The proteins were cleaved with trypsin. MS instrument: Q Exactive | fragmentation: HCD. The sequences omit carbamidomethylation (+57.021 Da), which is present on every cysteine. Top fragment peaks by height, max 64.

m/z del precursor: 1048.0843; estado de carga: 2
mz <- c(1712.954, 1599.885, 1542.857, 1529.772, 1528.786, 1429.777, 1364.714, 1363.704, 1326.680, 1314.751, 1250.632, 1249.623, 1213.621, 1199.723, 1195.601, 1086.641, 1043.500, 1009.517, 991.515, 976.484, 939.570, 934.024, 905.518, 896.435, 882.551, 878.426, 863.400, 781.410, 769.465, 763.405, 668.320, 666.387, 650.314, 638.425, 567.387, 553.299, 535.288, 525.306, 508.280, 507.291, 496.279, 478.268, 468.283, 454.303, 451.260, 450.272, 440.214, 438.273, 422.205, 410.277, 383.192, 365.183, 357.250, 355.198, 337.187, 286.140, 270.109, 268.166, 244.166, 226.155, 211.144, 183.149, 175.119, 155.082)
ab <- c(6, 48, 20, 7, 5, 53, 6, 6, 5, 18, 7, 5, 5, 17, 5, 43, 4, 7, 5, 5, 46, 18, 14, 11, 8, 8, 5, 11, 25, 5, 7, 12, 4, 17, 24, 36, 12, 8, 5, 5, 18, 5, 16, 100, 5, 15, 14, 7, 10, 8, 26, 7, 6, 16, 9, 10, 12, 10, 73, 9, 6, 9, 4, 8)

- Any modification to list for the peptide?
  No, nothing to report.

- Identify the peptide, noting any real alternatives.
  IDGPLGLDDLFGLMALPLPK 99%

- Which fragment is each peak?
  y4 = 454.303, y2 = 244.166, y13 = 1429.777, y15 = 1599.885, y9 = 939.570, y10 = 1086.641, b6 = 553.299, b4 = 383.192, y7 = 769.465, y5 = 567.387, y14 = 1542.857, b5 = 496.279, y18 2+ = 934.024, y12 = 1314.751, y6 = 638.425, y11 = 1199.723, a5 = 468.283, a4 = 355.198, y17 2+ = 905.518, internal DGP = 270.109, b6-H2O = 535.288, b7 = 666.387, b8 = 781.410, b9 = 896.435, internal GPL = 268.166, b3 = 286.140, y2-H2O = 226.155, internal PL-CO = 183.149, y8 = 882.551, internal GP = 155.082, a6 = 525.306, b9-H2O = 878.426, b4-H2O = 365.183, b10 = 1009.517, y16 = 1712.954, internal PL = 211.144, y3 = 357.250, b12 = 1213.621, b15 = 1528.786, b10-H2O = 991.515, b5-H2O = 478.268, b12-H2O = 1195.601, b8-H2O = 763.405

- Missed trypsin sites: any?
  There are none.

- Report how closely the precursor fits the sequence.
  The calculated value is m/z 1048.0790, and the resulting error is +5.0 ppm.

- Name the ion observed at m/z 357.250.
  m/z 357.250, ion y3, the last 3 residues (LPK), charge 1+.